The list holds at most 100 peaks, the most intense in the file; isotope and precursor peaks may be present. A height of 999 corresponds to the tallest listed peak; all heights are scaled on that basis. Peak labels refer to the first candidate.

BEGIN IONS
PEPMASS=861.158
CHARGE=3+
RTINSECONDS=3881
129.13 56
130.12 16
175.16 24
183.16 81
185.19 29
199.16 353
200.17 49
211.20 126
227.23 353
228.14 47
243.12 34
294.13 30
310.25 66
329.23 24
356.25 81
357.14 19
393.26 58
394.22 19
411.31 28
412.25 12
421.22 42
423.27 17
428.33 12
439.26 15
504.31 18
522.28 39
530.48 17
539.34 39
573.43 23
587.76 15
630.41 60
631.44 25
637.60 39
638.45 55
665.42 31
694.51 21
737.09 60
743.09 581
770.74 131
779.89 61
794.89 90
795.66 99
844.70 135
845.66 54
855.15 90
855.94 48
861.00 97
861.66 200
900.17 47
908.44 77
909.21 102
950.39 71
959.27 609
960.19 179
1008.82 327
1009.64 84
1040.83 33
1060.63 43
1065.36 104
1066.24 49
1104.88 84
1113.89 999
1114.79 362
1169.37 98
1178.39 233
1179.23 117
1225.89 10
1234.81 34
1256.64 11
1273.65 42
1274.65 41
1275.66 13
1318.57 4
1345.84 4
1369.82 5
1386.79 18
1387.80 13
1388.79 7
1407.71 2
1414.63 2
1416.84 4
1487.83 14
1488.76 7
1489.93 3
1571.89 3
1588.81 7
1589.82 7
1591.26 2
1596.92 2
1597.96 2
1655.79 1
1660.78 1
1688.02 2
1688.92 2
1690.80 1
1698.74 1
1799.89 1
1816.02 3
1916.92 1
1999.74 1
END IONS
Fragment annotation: 573.43 = y(5), 630.41 = y(6) +G, 1060.63 = y(10), 1273.65 = y(12) +VN, 1386.79 = y(13) +L, 1487.83 = y(14) +T, 794.89 = y(15)^2 +T, 844.70 = y(16)^2 +V, 1816.02 = y(17) +Q, 908.44 = y(17)^2, 959.27 = y(18)^2 +T, 1008.82 = y(19)^2 +V, 1065.36 = y(20)^2 +L, 1113.89 = y(21)^2 +P, 743.09 = y(21)^3, 1178.39 = y(22)^2 +E, 1234.81 = y(23)^2 +L, 227.23 = b(2) +LL, 356.25 = b(3) +E, 665.42 = b(6) +PLV, 129.13 = y(1)-H2O, 1104.88 = y(21)-H2O^2, 1169.37 = y(22)-H2O^2, 199.16 = a(2), 855.15 = precursor-H2O^3, 357.14 = b(3) isotope, 631.44 = y(6) isotope, 1274.65 = y(12) isotope, 1387.80 = y(13) isotope, 1488.76 = y(14) isotope
Hits:
1. LLEPLVTQVTTLVNTNSKGPSNKK	99%
Modifications: none | Chemical formula: C113H197N31O37 | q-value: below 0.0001 | Organism: Mus musculus | Residues whose order the peaks leave open: V13-N14, T15-K18, P20-K24

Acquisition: In terms of species, the sample is from Mus musculus. Sample details: strain: TX1072 female embryonic stem cell line or derived clone; material: embryonic stem cell nuclear extract; extract: anti-FLAG immunoprecipitation, on-bead digest. Enzyme: trypsin. The spectra come from Orbitrap Fusion, and fragmentation was by HCD. Fragments were measured at unit resolution, so match them within 0.5 m/z.